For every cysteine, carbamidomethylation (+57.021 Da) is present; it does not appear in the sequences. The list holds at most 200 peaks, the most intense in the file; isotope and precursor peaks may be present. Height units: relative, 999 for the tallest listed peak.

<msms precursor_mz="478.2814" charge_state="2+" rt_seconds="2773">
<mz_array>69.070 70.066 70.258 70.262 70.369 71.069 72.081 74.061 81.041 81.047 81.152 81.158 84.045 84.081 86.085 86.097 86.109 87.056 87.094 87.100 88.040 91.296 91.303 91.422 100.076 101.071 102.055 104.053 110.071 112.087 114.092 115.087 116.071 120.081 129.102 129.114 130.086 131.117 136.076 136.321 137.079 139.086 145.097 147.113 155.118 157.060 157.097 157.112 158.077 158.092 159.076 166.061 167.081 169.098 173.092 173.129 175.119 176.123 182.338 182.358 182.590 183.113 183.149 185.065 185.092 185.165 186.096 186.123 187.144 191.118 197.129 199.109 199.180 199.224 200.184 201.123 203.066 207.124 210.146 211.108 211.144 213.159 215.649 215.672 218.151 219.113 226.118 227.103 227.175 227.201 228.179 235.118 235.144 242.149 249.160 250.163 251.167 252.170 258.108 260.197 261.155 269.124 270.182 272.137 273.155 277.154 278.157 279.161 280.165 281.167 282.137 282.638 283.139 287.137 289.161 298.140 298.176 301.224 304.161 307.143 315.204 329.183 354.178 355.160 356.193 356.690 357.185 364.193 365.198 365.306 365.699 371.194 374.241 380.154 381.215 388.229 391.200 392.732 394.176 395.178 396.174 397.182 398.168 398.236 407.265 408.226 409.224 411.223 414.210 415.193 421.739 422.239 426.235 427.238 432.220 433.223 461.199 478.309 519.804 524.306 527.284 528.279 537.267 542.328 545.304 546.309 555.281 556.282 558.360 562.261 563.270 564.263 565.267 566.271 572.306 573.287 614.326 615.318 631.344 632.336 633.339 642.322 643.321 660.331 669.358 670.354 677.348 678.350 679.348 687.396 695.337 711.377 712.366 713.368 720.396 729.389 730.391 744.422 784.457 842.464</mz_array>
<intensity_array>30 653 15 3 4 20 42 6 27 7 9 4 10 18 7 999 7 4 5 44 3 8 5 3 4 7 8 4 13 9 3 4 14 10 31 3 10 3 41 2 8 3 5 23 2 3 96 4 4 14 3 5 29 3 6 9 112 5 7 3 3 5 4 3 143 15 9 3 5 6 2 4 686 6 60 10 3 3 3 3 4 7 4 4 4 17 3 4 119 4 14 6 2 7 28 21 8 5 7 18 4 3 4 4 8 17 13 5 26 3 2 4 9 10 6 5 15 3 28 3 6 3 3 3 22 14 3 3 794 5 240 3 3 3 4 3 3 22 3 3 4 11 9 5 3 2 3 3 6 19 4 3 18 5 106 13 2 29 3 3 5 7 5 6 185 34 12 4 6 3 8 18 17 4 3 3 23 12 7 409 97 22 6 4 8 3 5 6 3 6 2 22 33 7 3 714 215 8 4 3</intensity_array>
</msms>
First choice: IIPSIQER
Conf.: 99%
Elemental formula: C42H74N12O13; Calculated mass: 954.5498 Da; Bond coverage: 7 of 7; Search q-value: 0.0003; Protein's organism: Segatella baroniae; Measured neutral mass: 954.548 Da; Residues the ladder does not order: none
Fragment ions:
y1 +R	175.12
y2 +E	304.16
y3 +Q	432.22
y4 +I	545.30
y4²⁺	273.16
y5 +S	632.34
y6 +P	729.39
y6²⁺	365.20
y7²⁺ +I	421.74
b2 +II	227.18
y1-NH3	158.09
y2-NH3	287.14
y3-H2O	414.21
y3-NH3	415.19
y4-NH3	528.28
y5-H2O	614.33
y6-H2O	711.38
y6-NH3	712.37
y6-H2O²⁺	356.19
a2	199.18
internal PS-CO	157.10
internal PS-H2O	167.08
internal SI-CO	173.13
internal SI-H2O	183.11
internal IP-CO	183.15
internal PS	185.09
internal SI	201.12
internal IP	211.14
internal IQ	242.15
internal QE	258.11
internal IPS-H2O	280.17
internal IPS	298.18
internal SIQ	329.18
internal IQE	371.19
internal PSIQ	426.24
internal PSIQE	555.28
immonium P	70.07
immonium E-H2O	84.05
immonium L/I	86.10
immonium Q	101.07
immonium E	102.06
immonium R-NH3	112.09
immonium R	129.11
y1 13C	176.12
internal PS 13C	186.10
a2 13C	200.18
b2 13C	228.18
internal IPS-H2O 13C	281.17
y6²⁺ 13C	365.70
y7²⁺ 13C	422.24
internal PSIQ 13C	427.24
y3 13C	433.22
y4 13C	546.31
internal PSIQE 13C	556.28
y5 13C	633.34
y6-NH3 13C	713.37
y6 13C	730.39

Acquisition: The sample originates from Segatella baroniae B14. Conditions of this sample: strain: B14; material: cells; medium: M2-B. Enzyme: trypsin. Acquisition: HCD on Q Exactive HF.